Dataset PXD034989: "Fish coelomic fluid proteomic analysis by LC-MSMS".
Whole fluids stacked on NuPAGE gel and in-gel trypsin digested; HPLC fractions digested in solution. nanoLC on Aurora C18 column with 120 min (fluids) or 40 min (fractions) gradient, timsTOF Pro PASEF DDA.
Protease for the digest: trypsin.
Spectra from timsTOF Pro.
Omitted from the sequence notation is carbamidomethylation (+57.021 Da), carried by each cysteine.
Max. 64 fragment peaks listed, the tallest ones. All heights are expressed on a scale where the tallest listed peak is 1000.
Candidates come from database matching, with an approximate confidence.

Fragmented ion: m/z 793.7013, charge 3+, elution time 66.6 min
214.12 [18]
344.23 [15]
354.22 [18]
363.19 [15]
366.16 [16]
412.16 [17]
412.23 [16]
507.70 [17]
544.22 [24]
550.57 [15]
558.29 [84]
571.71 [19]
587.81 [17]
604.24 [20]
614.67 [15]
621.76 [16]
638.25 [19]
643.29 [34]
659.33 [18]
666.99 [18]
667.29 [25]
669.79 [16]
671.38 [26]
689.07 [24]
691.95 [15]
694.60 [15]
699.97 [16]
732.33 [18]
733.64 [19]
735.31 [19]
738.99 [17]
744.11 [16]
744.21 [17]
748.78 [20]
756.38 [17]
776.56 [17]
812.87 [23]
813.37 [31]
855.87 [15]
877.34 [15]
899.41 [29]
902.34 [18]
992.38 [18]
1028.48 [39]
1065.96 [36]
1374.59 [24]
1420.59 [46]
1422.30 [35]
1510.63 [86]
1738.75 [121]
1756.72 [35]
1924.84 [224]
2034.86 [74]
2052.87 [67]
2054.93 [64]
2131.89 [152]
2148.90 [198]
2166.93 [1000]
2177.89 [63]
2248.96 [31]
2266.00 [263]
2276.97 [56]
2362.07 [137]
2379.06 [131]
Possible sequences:
#1 IVNQWDLHDNDDDQLFYTK | 0.99
PTMs: none
Precursor mass error: +0.2 ppm
Share of listed intensity explained: 59%
Fragment ions:
214.12 [18] "internal-VN"
344.23 [15] "?"
354.22 [18] "?"
363.19 [15] "?"
366.16 [16] "?"
412.16 [17] "?"
412.23 [16] "?"
507.70 [17] "?"
544.22 [24] "?"
550.57 [15] "?"
558.29 [84] "y4"
571.71 [19] "?"
587.81 [17] "?"
604.24 [20] "?"
614.67 [15] "?"
621.76 [16] "?"
638.25 [19] "?"
643.29 [34] "?"
659.33 [18] "?"
666.99 [18] "?"
667.29 [25] "b11-NH3 2+"
669.79 [16] "?"
671.38 [26] "y5"
689.07 [24] "?"
691.95 [15] "?"
694.60 [15] "?"
699.97 [16] "?"
732.33 [18] "?"
733.64 [19] "?"
735.31 [19] "?"
738.99 [17] "?"
744.11 [16] "?"
744.21 [17] "?"
748.78 [20] "?"
756.38 [17] "b6"
776.56 [17] "?"
812.87 [23] "?"
813.37 [31] "?"
855.87 [15] "?"
877.34 [15] "?"
899.41 [29] "?"
902.34 [18] "?"
992.38 [18] "?"
1028.48 [39] "?"
1065.96 [36] "?"
1374.59 [24] "?"
1420.59 [46] "?"
1422.30 [35] "?"
1510.63 [86] "y12"
1738.75 [121] "y14"
1756.72 [35] "?"
1924.84 [224] "y15"
2034.86 [74] "y16-H2O"
2052.87 [67] "y16"
2054.93 [64] "?"
2131.89 [152] "?"
2148.90 [198] "y17-H2O"
2166.93 [1000] "y17"
2177.89 [63] "?"
2248.96 [31] "y18-NH3"
2266.00 [263] "y18"
2276.97 [56] "?"
2362.07 [137] "?"
2379.06 [131] "?"